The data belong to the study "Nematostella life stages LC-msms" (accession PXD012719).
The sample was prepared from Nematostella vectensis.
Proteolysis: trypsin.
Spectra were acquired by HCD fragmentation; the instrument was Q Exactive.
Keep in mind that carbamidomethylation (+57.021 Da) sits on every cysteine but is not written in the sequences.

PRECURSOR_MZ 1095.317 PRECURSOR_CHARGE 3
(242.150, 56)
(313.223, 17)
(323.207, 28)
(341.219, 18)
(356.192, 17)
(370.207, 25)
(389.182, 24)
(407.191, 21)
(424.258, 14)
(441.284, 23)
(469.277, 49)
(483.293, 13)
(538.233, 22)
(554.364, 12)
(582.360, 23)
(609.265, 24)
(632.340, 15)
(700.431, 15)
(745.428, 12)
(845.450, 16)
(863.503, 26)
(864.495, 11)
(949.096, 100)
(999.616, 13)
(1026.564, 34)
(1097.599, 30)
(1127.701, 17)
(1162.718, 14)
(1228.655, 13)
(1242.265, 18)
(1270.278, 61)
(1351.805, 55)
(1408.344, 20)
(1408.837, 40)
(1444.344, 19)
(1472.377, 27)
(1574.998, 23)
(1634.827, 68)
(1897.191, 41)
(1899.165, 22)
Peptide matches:
- GAIVGALYGSAAAALTPPKPAPTPLILQALTIVK, 90%
Mods: none
Chemical formula: C154H259N37O41
Explained intensity: 59%
Cleavages seen: 9 of 33
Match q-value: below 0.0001
Protein match: NADH dehydrogenase [ubiquinone] 1 alpha subcomplex subunit 11 (NEMVEDRAFT_v1g247045, A7SS25)
Position in protein: 28-61
Taxon: Nematostella vectensis
Peak annotations: 242.150: b3, 313.223: a4, 323.207: b4-H2O, 341.219: b4, 424.258: internal TPPK, 441.284: a6, 469.277: b6, 554.364: a7, 582.360: b7, 745.428: b8, 949.096: y18^2, 999.616: y19^2, 1162.718: y23^2, 1270.278: y26^2, 1351.805: y27^2, 1408.344: y28^2, 1408.837: y28^2 13C, 1472.377: y30^2, 1574.998: y15, 1897.191: y18